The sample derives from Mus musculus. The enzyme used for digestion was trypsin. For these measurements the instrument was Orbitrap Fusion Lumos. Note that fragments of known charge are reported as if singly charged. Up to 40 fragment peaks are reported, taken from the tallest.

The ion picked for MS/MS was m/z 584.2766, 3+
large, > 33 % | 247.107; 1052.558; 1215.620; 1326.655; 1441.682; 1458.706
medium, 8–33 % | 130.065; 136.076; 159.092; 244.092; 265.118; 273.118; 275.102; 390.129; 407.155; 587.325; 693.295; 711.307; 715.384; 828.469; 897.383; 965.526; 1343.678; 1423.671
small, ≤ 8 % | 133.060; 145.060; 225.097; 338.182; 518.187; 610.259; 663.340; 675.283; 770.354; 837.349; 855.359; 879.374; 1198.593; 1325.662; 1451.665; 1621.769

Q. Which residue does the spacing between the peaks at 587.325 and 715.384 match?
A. The residue mass of glutamine (Q) is 128.059, which matches the gap of 128.059.

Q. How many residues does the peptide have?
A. Its length is 14 residues.

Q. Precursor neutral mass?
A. 1749.808 Da, which is the difference m/z − 1.00728 multiplied by 3.

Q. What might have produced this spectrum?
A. EYDQYSHLQGNQLR
Estimated confidence: very high, 99%

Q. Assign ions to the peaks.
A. 136.076 immonium Y; 225.097 internal SH; 244.092 internal DQ; 265.118 a2; 275.102 b2-18; 338.182 internal SHL; 390.129 b3-18; 407.155 internal YDQ; 518.187 b4-18; 587.325 y5; 663.340 y11-18^2; 715.384 y6; 828.469 y7; 965.526 y8; 1052.558 y9; 1198.593 y10-17; 1215.620 y10; 1325.662 y11-18; 1326.655 y11-17; 1343.678 y11; 1441.682 y12-17; 1458.706 y12; 1621.769 y13

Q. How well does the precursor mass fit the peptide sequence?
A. The calculated m/z is 584.2763, so the error is +0.5 ppm.

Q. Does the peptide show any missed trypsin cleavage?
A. It has none.